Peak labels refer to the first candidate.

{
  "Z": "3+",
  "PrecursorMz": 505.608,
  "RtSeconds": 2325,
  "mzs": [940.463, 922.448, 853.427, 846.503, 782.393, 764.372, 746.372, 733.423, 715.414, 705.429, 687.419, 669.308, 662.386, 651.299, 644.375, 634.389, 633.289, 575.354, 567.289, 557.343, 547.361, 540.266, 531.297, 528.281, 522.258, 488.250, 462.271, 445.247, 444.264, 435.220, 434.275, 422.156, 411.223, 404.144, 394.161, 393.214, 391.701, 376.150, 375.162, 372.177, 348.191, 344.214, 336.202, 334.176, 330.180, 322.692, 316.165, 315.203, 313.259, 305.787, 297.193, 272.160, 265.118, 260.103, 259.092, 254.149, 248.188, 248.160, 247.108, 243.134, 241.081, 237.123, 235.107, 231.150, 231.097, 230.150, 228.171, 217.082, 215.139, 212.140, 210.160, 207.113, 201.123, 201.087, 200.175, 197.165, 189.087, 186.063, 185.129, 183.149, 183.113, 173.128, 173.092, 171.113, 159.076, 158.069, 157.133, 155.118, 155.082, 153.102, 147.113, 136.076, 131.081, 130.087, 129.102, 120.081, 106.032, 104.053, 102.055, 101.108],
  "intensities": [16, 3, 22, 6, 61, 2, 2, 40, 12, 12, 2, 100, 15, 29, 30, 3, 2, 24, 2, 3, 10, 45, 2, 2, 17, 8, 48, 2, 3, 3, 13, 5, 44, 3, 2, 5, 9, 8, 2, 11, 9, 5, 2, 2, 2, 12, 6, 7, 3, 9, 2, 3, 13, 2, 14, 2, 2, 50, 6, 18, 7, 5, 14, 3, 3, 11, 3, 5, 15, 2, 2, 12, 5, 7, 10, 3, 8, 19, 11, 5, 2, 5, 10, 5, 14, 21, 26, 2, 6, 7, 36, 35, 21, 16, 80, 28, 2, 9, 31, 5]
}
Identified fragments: 147.113 [y1] | 248.160 [y2] | 411.223 [y3] | 540.266 [y4] | 669.308 [y5] | 782.393 [y6] | 391.701 [y6²⁺] | 853.427 [y7] | 940.463 [y8] | 228.171 [b2] | 315.203 [b3] | 462.271 [b4] | 575.354 [b5] | 662.386 [b6] | 733.423 [b7] | 846.503 [b8] | 129.102 [y1-H2O] | 130.087 [y1-NH3] | 230.150 [y2-H2O] | 393.214 [y3-H2O] | 522.258 [y4-H2O] | 651.299 [y5-H2O] | 922.448 [y8-H2O] | 210.160 [b2-H2O] | 297.193 [b3-H2O] | 444.264 [b4-H2O] | 445.247 [b4-NH3] | 557.343 [b5-H2O] | 644.375 [b6-H2O] | 322.692 [b6-H2O²⁺] | 715.414 [b7-H2O] | 101.108 [a1] | 200.175 [a2] | 434.275 [a4] | 547.361 [a5] | 634.389 [a6] | 705.429 [a7] | 131.081 [internal SA-CO] | 157.133 [internal AL-CO] | 159.076 [internal SA] | 173.128 [internal LS-CO] | 183.113 [internal LS-H2O] | 185.129 [internal AL] | 201.123 [internal LS] | 207.113 [internal SF-CO] | 215.139 [internal LE-CO] | 231.097 [internal EE-CO] | 235.107 [internal SF] | 237.123 [internal YT-CO] | 241.081 [internal EE-H2O] | 243.134 [internal LE] | 247.108 [internal YT-H2O] | 254.149 [internal LSA-H2O] | 259.092 [internal EE] | 265.118 [internal YT] | 272.160 [internal LSA] | 316.165 [internal VSF-H2O] | 330.180 [internal SFL-H2O] | 334.176 [internal VSF] | 348.191 [internal SFL] | 372.177 [internal LEE] | 376.150 [internal EYT-H2O] | 394.161 [internal EYT] | 404.144 [internal EEY-H2O] | 422.156 [internal EEY] | 102.055 [E immonium] | 120.081 [F immonium] | 136.076 [Y immonium]
Plausible peptides:
- KVSFLSALEEYTK (very high, 99%)
Elemental formula: C70H111N15O22
Theoretical neutral mass: 1513.8028 Da
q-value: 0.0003
Source protein: Apolipoprotein A-I (APOA1, P02647)
Location: 250-262
Organism: Homo sapiens
Neutral mass: 1513.802 Da
Specificity: one end was not made by the enzyme
Order not shown by the fragments: K1-V2

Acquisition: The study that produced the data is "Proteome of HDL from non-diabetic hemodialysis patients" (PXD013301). The material is from Homo sapiens. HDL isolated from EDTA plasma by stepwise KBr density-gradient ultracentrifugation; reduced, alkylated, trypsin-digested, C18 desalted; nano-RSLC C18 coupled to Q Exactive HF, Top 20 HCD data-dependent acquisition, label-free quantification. Experimental condition: material: HDL from plasma; clinical group: hemodialysis, non-diabetic. The digest was prepared with trypsin.